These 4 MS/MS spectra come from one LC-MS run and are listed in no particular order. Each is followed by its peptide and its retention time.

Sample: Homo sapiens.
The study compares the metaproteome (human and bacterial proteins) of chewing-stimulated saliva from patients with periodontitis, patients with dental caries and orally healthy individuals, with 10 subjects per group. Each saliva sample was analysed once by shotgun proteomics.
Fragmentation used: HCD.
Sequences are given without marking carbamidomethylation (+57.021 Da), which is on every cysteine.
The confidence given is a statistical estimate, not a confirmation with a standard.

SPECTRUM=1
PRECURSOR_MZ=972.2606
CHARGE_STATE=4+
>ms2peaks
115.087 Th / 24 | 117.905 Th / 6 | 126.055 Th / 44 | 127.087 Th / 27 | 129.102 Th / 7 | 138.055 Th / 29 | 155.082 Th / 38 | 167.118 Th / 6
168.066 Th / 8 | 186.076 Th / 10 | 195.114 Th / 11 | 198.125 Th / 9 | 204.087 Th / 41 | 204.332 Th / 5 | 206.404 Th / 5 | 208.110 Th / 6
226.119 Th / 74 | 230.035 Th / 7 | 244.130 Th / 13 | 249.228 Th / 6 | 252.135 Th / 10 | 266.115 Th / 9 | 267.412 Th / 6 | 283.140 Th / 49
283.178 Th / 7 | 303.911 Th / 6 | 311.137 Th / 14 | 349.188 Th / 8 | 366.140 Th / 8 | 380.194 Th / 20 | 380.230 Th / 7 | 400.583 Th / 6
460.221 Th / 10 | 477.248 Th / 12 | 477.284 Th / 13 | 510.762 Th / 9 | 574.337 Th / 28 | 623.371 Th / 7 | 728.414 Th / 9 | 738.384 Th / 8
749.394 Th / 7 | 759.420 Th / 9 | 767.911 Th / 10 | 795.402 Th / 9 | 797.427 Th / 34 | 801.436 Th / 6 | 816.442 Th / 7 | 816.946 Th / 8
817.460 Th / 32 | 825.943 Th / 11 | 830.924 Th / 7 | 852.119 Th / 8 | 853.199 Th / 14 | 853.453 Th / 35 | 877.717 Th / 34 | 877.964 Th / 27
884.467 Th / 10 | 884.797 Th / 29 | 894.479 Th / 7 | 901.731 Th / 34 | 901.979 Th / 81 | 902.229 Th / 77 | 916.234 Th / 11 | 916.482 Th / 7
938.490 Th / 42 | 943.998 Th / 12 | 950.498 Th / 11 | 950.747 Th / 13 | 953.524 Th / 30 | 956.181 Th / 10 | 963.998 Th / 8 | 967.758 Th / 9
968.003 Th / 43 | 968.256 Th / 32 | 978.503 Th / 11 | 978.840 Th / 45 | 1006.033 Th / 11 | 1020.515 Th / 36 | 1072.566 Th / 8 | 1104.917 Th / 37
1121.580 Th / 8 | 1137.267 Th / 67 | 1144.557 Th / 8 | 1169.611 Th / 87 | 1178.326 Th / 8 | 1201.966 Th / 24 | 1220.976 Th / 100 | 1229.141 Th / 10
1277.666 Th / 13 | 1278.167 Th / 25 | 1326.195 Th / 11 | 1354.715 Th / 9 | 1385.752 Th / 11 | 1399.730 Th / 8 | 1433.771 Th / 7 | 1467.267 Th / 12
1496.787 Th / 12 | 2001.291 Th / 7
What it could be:
1) PQGPPPPPGKPQGPPPQGGNKPQGPPPPGKPQGPPPQGDK	0.99
Ions assigned: {"127.087": "GP-CO internal", "129.102": "y1-H2O", "155.082": "GP internal", "167.118": "PP-CO internal", "195.114": "PP internal", "198.125": "a2", "208.110": "b2-H2O", "226.119": "b2", "244.130": "y2-H2O", "252.135": "GPP internal", "266.115": "b3-NH3", "283.140": "b3", "283.178": "PGK internal", "349.188": "GPPP internal", "380.194": "b4", "380.230": "PPGK internal", "460.221": "b5-NH3", "477.248": "b5", "477.284": "PPPGK internal", "510.762": "y10 2+", "574.337": "PPPPGK internal", "738.384": "y7", "795.402": "y8", "797.427": "y16 2+", "825.943": "y17 2+", "852.119": "y26 3+", "884.467": "y27 3+", "884.797": "y27 3+ iso1", "894.479": "b28 3+", "901.731": "y37 4+", "901.979": "y37 4+ iso1", "902.229": "y37 4+ iso2", "938.490": "y19 2+", "953.524": "b10", "956.181": "b30 3+", "967.758": "parent-H2O 4+", "968.003": "parent-NH3 4+", "968.256": "parent-NH3 4+ iso1", "978.503": "y30 3+", "1006.033": "b21 2+", "1020.515": "y10", "1072.566": "y33 3+", "1104.917": "y34 3+", "1137.267": "y35 3+", "1169.611": "y36 3+", "1201.966": "y37 3+", "1220.976": "y38 3+", "1229.141": "y25 2+", "1277.666": "y26 2+", "1278.167": "y26 2+ iso1", "1326.195": "y27 2+", "1354.715": "y28 2+", "1399.730": "y14", "1433.771": "b30 2+", "1467.267": "y30 2+", "1496.787": "y15"}
RT (min): 56.5

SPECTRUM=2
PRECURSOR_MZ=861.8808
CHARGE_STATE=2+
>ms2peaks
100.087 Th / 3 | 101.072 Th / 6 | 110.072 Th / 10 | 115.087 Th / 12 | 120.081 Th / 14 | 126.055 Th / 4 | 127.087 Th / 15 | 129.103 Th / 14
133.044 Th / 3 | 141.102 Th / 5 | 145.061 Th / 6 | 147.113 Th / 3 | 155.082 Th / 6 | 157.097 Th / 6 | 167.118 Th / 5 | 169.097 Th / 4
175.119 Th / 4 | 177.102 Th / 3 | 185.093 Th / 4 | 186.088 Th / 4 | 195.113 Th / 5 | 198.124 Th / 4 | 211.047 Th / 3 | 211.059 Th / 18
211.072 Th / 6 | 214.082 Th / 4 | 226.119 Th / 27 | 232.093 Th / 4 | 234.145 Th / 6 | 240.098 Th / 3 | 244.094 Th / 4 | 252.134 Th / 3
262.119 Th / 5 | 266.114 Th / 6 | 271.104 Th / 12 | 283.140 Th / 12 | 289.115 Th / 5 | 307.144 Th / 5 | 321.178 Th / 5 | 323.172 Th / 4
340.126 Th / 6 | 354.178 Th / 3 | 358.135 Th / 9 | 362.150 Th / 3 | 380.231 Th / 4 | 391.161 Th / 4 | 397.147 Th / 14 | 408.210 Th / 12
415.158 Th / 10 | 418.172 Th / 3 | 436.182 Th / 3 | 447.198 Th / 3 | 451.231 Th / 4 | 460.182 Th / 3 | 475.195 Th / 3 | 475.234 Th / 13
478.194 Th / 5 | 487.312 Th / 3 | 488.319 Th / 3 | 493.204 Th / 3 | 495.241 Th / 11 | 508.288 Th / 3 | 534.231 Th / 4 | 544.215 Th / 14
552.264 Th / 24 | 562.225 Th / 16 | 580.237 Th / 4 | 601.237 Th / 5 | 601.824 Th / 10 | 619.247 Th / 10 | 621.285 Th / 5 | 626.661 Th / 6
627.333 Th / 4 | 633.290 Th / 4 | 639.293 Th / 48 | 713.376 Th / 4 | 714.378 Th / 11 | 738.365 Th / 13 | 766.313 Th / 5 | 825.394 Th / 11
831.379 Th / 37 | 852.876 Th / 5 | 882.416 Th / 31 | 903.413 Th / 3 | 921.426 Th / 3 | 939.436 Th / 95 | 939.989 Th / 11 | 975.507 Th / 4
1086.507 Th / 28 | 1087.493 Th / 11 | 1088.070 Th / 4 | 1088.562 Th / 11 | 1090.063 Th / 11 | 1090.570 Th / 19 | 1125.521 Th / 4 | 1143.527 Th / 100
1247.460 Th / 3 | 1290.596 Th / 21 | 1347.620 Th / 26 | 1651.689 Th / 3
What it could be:
1) SGSGSGFGFGGSVSGSSSSK	0.99
Ions assigned: {"120.081": "imm. F", "129.103": "y1-H2O", "145.061": "b2", "147.113": "y1", "214.082": "b3-H2O", "232.093": "b3", "234.145": "y2", "262.119": "GFG internal", "271.104": "b4-H2O", "289.115": "b4", "321.178": "y3", "358.135": "b5-H2O", "408.210": "y4", "415.158": "b6-H2O", "495.241": "y5", "552.264": "y6", "562.225": "b7-H2O", "580.237": "b7", "619.247": "b8-H2O", "621.285": "y7-H2O", "639.293": "y7", "738.365": "y8", "766.313": "b9-H2O", "825.394": "y9", "852.876": "parent-H2O 2+", "882.416": "y10", "921.426": "y11-H2O", "939.436": "y11", "1086.507": "y12", "1125.521": "y13-H2O", "1143.527": "y13", "1290.596": "y14", "1347.620": "y15"}
RT (min): 73.5

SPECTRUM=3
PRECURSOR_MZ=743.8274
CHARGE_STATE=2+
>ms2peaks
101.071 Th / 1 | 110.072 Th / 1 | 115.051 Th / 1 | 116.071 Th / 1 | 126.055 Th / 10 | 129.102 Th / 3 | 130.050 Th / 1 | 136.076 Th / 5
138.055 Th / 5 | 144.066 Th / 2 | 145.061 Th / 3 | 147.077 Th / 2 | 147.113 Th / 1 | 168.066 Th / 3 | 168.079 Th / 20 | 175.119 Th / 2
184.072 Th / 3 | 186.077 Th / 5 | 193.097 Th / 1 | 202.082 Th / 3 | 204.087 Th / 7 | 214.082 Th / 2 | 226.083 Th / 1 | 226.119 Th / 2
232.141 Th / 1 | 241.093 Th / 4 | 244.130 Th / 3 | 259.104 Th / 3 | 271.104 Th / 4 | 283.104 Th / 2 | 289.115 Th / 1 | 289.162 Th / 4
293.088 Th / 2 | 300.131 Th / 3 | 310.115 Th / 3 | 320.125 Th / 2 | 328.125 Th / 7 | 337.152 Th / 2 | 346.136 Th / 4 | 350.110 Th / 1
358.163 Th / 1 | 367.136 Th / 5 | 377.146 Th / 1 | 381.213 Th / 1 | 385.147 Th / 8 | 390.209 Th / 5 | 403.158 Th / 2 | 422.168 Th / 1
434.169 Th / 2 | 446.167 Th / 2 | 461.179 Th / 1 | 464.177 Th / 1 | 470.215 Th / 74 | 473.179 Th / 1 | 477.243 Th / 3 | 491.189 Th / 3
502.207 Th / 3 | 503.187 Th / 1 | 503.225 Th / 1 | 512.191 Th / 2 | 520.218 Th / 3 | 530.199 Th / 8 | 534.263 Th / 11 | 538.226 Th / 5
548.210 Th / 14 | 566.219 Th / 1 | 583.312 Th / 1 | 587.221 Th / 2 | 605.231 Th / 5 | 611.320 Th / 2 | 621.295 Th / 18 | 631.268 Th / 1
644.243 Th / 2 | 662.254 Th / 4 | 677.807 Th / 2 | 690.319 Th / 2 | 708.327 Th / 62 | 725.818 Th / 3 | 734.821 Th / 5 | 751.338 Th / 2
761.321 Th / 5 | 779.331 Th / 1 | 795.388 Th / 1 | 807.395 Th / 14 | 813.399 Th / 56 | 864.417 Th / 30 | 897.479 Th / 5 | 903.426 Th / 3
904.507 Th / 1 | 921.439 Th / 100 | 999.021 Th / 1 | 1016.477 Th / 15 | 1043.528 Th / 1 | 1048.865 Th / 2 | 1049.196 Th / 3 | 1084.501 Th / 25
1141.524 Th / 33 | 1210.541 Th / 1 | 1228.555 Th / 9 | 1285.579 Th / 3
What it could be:
1) GGSGSGYGGVSSGSTGGR	0.99
Ions assigned: {"115.051": "b2", "136.076": "imm. Y", "145.061": "GS internal", "175.119": "y1", "184.072": "b3-H2O", "202.082": "b3", "226.119": "GVS-H2O internal", "232.141": "y2", "241.093": "b4-H2O", "244.130": "GVS internal", "259.104": "b4", "289.115": "GSGS internal", "289.162": "y3", "328.125": "b5-H2O", "346.136": "b5", "385.147": "b6-H2O", "390.209": "y4", "403.158": "b6", "477.243": "y5", "534.263": "y6", "538.226": "a7", "548.210": "b7-H2O", "566.219": "b7", "605.231": "b8-H2O", "621.295": "y7", "662.254": "b9-H2O", "677.807": "y16-H2O 2+", "690.319": "y8-H2O", "708.327": "y8", "734.821": "parent-H2O 2+", "751.338": "a10", "761.321": "b10-H2O", "779.331": "b10", "807.395": "y9", "864.417": "y10", "903.426": "y11-H2O", "921.439": "y11", "1084.501": "y12", "1141.524": "y13", "1210.541": "y14-H2O", "1228.555": "y14", "1285.579": "y15"}
RT (min): 31.5

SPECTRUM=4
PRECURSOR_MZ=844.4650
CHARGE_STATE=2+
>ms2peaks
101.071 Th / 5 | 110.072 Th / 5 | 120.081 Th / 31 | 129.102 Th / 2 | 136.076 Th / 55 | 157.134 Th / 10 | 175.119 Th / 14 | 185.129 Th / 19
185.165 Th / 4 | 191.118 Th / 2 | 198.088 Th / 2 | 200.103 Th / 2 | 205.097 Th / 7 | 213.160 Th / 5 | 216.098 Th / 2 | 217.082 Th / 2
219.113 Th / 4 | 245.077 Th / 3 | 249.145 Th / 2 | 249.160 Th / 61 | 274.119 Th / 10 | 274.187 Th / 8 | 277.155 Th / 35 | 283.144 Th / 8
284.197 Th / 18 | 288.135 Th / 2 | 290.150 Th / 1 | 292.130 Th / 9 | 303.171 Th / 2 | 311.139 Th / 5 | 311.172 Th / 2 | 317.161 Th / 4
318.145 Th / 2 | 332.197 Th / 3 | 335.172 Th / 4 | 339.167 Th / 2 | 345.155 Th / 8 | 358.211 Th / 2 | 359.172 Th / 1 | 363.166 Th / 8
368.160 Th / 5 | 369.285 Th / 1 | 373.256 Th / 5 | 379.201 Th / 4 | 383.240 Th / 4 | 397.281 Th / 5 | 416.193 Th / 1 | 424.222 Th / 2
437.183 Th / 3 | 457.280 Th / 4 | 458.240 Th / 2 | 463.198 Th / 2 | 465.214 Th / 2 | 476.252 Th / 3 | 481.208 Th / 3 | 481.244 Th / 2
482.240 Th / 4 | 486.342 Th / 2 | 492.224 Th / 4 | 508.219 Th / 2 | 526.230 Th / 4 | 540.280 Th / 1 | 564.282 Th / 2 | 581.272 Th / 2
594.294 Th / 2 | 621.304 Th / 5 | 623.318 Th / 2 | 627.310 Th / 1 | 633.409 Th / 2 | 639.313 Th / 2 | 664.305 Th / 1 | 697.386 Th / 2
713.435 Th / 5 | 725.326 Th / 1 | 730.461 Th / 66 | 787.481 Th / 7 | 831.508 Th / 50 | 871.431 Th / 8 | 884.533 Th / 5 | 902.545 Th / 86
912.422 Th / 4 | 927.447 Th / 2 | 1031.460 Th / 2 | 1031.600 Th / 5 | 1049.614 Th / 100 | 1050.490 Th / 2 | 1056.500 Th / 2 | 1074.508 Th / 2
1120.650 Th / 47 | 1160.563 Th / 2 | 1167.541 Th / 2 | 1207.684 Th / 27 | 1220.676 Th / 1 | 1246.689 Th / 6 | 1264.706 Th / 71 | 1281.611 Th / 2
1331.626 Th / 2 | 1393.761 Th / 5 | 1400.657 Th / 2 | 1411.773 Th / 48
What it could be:
1) LYFGSAFATPFLVVR	0.99
Ions assigned: {"120.081": "imm. F", "136.076": "imm. Y", "175.119": "y1", "185.165": "LV-CO internal", "191.118": "AF-CO internal", "198.088": "GSA-H2O internal", "205.097": "FG internal", "213.160": "LV internal", "216.098": "GSA internal", "219.113": "AF internal", "249.160": "a2", "274.119": "FGS-H2O internal", "274.187": "y2", "277.155": "b2", "283.144": "YF-CO internal", "290.150": "AFA internal", "292.130": "FGS internal", "311.139": "YF internal", "358.211": "PFL internal", "363.166": "FGSA internal", "368.160": "YFG internal", "373.256": "y3", "424.222": "b3", "457.280": "PFLV internal", "481.244": "b4", "486.342": "y4", "621.304": "b6-H2O", "633.409": "y5", "639.313": "b6", "697.386": "y13-H2O 2+", "713.435": "y6-NH3", "730.461": "y6", "831.508": "y7", "884.533": "y8-H2O", "902.545": "y8", "1031.600": "y9-H2O", "1049.614": "y9", "1120.650": "y10", "1207.684": "y11", "1246.689": "y12-H2O", "1264.706": "y12", "1393.761": "y13-H2O", "1411.773": "y13"}
RT (min): 147.9